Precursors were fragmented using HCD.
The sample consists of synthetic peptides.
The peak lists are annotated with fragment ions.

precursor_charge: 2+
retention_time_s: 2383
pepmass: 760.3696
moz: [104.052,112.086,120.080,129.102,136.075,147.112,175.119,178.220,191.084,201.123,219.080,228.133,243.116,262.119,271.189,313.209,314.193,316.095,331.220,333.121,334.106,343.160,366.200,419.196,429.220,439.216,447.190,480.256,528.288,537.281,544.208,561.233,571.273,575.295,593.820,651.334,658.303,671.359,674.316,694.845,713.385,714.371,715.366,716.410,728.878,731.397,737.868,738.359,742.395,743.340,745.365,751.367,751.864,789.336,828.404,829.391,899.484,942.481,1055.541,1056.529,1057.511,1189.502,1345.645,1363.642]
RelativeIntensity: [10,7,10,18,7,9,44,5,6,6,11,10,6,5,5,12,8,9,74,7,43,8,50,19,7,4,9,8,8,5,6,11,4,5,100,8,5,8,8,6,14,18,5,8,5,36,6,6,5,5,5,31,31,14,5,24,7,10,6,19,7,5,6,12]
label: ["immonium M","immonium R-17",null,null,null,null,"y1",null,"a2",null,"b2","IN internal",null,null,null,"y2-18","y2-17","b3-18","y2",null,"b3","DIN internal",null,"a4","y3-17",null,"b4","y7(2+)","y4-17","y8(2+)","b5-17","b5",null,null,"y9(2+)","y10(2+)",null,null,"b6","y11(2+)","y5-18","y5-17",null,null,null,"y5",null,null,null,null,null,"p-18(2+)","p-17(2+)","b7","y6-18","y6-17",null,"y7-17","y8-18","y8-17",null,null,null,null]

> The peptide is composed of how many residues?
The peptide is 12 residues long.

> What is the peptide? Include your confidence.
MSDINLDWVDRR
Assignment confidence: confident

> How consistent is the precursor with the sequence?
Since the calculated m/z is 760.3697, the error works out to -0.2 ppm.

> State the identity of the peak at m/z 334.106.
At m/z 334.106 the ion is b3, which denotes the first 3 residues (MSD), charge 1+.

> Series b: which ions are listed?
b2, b3, b4, b5, b6 and b7.

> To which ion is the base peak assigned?
The identity of the m/z 593.820 peak is y9(2+): the last 9 residues (INLDWVDRR), charge 2+.